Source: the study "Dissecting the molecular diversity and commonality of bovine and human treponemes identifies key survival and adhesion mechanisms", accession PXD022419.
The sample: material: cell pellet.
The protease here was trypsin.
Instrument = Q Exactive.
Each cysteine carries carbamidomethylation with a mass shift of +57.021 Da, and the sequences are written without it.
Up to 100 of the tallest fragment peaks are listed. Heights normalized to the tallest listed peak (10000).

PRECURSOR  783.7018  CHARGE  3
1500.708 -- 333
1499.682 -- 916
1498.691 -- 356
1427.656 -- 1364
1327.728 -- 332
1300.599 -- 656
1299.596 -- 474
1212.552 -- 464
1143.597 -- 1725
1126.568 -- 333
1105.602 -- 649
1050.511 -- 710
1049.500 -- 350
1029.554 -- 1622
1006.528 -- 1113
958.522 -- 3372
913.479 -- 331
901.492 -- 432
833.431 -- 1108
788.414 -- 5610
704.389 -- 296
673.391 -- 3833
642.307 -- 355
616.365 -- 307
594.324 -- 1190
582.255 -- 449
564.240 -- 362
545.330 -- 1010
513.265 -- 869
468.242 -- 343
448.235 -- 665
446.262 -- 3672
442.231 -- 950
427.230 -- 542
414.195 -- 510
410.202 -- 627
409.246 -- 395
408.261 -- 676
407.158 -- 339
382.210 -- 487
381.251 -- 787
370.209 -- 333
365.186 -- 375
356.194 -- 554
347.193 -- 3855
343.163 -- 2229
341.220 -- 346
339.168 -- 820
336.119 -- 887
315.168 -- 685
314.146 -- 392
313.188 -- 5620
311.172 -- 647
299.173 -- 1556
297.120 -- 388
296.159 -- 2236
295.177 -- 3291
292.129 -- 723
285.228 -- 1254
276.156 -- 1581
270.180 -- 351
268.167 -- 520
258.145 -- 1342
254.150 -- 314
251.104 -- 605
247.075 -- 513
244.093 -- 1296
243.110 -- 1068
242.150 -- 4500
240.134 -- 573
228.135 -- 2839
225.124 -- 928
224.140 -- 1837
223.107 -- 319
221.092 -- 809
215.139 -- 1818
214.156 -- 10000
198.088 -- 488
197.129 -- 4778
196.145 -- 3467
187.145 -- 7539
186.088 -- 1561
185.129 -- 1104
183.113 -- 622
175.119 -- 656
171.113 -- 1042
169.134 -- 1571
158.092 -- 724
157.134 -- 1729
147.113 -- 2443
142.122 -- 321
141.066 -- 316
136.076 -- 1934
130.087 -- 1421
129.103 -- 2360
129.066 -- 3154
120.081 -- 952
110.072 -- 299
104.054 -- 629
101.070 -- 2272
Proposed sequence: TIMDYGAVAGASYTDEQKAAMR (90%)
Chemical formula: C99H157N27O35S2
Calculated mass: 2348.0777 Da
Mass error: +2.5 ppm
Bond coverage: 10 of 21
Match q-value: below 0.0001
From protein: Flagellar filament outer layer protein (flaA, A0A0B7GZY3)
Residues: 50-71
Precursor neutral mass: 2348.084 Da
Fragment ions: 101.07 [imm. Q], 104.05 [imm. M], 136.08 [imm. Y], 158.09 [y1-NH3], 175.12 [y1], 187.15 [a2], 197.13 [b2-H2O], 215.14 [b2], 448.24 [y4], 704.39 [y6], 833.43 [y7], 1049.50 [y9], 1050.51 [b11], 1212.55 [y10], 1299.60 [y11], 1300.60 [b13], 1427.66 [y13], 1498.69 [y14]